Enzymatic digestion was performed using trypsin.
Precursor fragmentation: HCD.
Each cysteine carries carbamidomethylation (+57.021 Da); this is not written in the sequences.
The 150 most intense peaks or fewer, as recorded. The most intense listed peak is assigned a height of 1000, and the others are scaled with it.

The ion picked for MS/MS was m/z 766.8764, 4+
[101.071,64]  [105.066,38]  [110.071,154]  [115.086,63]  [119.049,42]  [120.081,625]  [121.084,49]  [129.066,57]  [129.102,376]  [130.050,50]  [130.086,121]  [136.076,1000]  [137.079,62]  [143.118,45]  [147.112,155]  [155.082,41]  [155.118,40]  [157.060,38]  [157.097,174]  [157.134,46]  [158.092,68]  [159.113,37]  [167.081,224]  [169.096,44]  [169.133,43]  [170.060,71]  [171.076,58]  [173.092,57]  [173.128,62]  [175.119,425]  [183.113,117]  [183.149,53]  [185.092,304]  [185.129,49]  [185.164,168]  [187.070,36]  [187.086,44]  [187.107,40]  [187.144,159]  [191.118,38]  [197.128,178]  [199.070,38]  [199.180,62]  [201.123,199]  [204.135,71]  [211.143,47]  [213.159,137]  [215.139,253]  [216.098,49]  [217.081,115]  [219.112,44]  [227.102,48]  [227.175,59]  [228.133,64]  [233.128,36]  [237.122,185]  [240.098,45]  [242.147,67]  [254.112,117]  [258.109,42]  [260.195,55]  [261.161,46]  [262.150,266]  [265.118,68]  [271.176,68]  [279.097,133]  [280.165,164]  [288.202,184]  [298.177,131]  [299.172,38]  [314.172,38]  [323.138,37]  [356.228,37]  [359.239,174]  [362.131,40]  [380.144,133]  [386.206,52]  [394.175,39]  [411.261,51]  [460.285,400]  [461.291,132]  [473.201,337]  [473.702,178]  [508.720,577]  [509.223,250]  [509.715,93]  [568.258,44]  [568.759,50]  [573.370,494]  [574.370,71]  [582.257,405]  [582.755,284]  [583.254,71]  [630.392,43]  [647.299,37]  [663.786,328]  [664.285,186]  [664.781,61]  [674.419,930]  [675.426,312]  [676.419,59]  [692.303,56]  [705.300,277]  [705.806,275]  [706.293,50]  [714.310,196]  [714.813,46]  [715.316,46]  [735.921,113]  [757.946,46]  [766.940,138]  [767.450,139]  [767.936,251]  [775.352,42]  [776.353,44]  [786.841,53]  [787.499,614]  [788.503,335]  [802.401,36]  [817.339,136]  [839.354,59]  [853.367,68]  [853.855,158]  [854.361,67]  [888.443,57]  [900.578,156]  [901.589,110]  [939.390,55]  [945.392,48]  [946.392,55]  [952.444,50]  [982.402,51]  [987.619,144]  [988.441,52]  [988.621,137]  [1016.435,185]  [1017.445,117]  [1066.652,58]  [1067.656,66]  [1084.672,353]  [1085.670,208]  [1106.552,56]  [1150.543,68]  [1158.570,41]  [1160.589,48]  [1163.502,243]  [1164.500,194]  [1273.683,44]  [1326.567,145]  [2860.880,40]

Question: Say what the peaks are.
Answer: 136.08 imm(Y), 674.42 y(6), 120.08 imm(F), 787.50 y(7), 508.72 b(8)^2, 573.37 y(5), 175.12 y(1), 582.26 b(9)^2, 460.29 y(4), 1084.67 y(10), 473.20 b(7)^2, 788.50 y(7)+i, 663.79 b(10)^2, 675.43 y(6)+i, 185.09 internal-SP, 582.76 b(9)^2+i, 705.30 b(11)-H2O^2, 705.81 b(11)-H2O^2+i, 215.14 internal-LT, 509.22 b(8)^2+i, 1163.50 b(9), 167.08 internal-SP-H2O, 1085.67 y(10)+i, 201.12 internal-SI, 714.31 b(11)^2, 1164.50 b(9)+i, 664.29 b(10)^2+i, 1016.44 b(8), 237.12 internal-YT-CO, 288.20 y(2), 197.13 internal-LT-H2O, 473.70 b(7)^2+i, 157.10 internal-SP-CO, 359.24 y(3), 280.17 internal-PSI-H2O, 187.14 internal-LT-CO, 900.58 y(8), 110.07 imm(H), 1326.57 b(10), 987.62 y(9), 988.62 y(9)+i, 817.34 b(6), 380.14 internal-TYD, 279.10 internal-YD, 461.29 y(4)+i, 298.18 internal-PSI, 183.11 internal-SI-H2O, 1017.45 b(8)+i, 217.08 internal-DT, 901.59 y(8)+i, 583.25 b(9)^2+2i, 574.37 y(5)+i, 265.12 internal-YT, 271.18 y(2)-NH3, 158.09 y(1)-NH3, 1067.66 y(10)-H2O+i, 101.07 imm(Q), 199.18 internal-IL-CO, 173.13 internal-SI-CO, 137.08 imm(Y)+i, 664.78 b(10)^2+2i, 227.18 internal-IL, 1066.65 y(10)-H2O, 173.09 internal-TA, 946.39 b(7)+i, 786.84 b(12)-H2O^2, 988.44 a(8), 411.26 internal-PSIL, 982.40 b(16)-NH3^2, 121.08 imm(F)+i, 185.13 internal-AI, 945.39 b(7), 157.13 internal-AI-CO, 714.81 b(11)^2+i, 715.32 b(11)^2+2i, 240.10 internal-EQ-H2O, 219.11 internal-AF, 258.11 internal-EQ, 155.08 internal-TA-H2O, 362.13 internal-TYD-H2O, 191.12 internal-AF-CO, 199.07 internal-DT-H2O

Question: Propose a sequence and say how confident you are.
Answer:
- SCHRFEQAFYTYDTSSPSILTLTAIR (99%)